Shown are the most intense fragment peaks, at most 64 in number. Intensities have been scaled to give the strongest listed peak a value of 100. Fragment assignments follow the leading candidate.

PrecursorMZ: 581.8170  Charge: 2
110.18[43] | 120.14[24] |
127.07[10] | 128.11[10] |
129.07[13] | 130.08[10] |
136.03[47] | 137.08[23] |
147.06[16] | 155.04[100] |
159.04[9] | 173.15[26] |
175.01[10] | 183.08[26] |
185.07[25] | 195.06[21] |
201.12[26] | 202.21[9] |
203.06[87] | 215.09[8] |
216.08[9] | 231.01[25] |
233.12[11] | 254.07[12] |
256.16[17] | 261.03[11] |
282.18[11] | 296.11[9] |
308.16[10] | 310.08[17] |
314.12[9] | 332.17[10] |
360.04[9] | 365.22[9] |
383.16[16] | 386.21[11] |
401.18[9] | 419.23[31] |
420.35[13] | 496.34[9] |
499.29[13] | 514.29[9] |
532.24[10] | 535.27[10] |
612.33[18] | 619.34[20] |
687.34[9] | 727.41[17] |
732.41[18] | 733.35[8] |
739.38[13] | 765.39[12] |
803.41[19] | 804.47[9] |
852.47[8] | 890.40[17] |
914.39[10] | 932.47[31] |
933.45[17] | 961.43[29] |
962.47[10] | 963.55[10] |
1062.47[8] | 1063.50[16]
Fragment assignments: 155.04 [y(1)], 256.16 [y(2)], 419.23 [y(3)], 532.24 [y(4)], 619.34 [y(5)], 732.41 [y(6)], 803.41 [y(7)], 932.47 [y(8)], 1063.50 [y(9)], 231.01 [b(2)], 360.04 [b(3)], 401.18 [y(3)-H2O], 514.29 [y(4)-H2O], 203.06 [a(2)], 332.17 [a(3)], 136.03 [Y immonium], 733.35 [y(6) 13C], 804.47 [y(7) 13C], 933.45 [y(8) 13C]
Best match: VMEALSLYTK[Label:13C(6)15N(2)] 99%
Precursor error: -0.0 ppm; Source protein: Signal transducing adapter molecule 1 (STAM, Q92783); Location: 364-373; Protein's organism: Homo sapiens; Neutral mass: 1161.619 Da; Residues whose order the peaks leave open: none

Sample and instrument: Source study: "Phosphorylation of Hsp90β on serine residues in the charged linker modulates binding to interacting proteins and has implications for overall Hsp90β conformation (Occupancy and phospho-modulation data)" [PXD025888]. This sample is of Homo sapiens origin. Note that the instrument was Orbitrap Fusion. The fragment scans are low resolution (about ±0.5 m/z).